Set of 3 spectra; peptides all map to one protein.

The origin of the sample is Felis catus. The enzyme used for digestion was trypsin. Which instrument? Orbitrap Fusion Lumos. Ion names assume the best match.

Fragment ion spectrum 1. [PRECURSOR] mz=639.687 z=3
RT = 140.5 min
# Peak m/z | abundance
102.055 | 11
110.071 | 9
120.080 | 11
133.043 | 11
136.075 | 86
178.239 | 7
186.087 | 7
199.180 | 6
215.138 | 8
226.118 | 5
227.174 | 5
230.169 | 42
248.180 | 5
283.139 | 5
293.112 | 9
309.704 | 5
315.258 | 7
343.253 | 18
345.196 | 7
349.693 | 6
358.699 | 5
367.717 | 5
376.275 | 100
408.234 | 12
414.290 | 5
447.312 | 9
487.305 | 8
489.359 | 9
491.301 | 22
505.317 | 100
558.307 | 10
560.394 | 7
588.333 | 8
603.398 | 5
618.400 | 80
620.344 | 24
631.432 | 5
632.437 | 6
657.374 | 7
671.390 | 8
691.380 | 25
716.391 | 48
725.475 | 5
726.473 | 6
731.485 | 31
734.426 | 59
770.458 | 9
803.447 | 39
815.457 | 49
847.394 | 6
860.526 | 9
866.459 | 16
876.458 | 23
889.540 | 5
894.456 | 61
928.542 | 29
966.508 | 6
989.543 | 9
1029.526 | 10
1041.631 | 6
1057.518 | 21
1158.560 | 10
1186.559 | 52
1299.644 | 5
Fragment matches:
376.275  y1
505.317  y2
136.075  Y immonium
618.400  y3
894.456  b5
734.426  b4
1186.559  b7
230.169  intact tag
731.485  y4
1057.518  b6
343.253  b1
866.459  a5
133.043  C(cam) immonium
102.055  E immonium
1158.560  a7
1029.526  a6
860.526  y5
293.112  int(YE)
487.305  y2-H2O
315.258  a1
199.180  int(II-CO)
309.704  y3++
1299.644  b8
227.174  int(II)
Sequence: [+229.1629]-IYIDC[+57.0215]YEIIEK[+229.1629]
Match probability: 99%

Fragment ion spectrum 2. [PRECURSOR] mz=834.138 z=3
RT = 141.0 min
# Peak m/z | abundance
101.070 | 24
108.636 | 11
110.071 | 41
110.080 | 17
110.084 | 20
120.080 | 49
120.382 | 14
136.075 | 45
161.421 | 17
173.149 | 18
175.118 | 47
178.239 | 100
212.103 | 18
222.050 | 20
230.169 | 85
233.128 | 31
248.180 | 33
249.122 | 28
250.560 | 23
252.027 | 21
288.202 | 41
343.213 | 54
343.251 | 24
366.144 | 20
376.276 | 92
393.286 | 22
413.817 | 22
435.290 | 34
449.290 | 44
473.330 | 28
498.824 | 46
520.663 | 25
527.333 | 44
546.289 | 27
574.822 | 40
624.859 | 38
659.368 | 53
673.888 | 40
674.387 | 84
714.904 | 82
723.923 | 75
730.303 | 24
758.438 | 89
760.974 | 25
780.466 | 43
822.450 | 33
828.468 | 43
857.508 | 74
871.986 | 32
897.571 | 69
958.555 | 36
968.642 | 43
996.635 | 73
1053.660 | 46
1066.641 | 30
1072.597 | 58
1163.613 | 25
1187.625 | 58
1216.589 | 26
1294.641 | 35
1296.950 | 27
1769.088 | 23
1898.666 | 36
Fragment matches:
758.438  y6
230.169  intact tag
714.904  b11++
857.508  y7
996.635  b7
897.571  b6
1072.597  y9
1187.625  y10
343.213  b4++
659.368  y5
175.118  y1
1053.660  b8
498.824  b7++
136.075  Y immonium
449.290  b6++
527.333  b8++
968.642  a7
828.468  precursor-NH3+++
288.202  y2
958.555  y8
822.450  b13++
871.986  b14++
546.289  y4
Sequence: [+229.1629]-RLGELVVGPYDNTVVLEELR
Match probability: 99%

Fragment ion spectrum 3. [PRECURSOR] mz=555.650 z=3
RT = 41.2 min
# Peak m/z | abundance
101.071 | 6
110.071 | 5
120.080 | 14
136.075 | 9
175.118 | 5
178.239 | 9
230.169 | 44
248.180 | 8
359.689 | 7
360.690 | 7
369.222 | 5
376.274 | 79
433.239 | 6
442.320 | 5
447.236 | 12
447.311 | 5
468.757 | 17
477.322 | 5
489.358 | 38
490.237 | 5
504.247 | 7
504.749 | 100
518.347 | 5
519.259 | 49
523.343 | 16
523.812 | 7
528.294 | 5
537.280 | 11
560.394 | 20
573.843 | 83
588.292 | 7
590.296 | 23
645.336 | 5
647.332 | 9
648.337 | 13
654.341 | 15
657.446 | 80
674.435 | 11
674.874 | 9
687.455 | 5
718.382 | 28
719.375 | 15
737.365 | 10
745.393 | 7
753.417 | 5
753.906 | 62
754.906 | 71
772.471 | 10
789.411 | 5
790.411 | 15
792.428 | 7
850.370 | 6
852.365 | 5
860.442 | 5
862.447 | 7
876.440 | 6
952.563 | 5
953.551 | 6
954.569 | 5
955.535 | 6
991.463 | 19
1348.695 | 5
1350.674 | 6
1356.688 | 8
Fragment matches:
504.749  b7++
573.843  y8++
657.446  y4
376.274  y1
519.259  b3
230.169  intact tag
489.358  y2
590.296  b4
560.394  y3
991.463  b7-NH3
120.080  F immonium
447.236  b6++
737.365  b5
772.471  y5
674.874  y10++
876.440  b6-NH3
645.336  b10++
490.237  int(DAFR)
Sequence: [+229.1629]-SSDAFRDPAIK[+229.1629]
Match probability: 99%

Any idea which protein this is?
Collagen type XII alpha 1 chain (COL12A1, A0ABI7XGY5).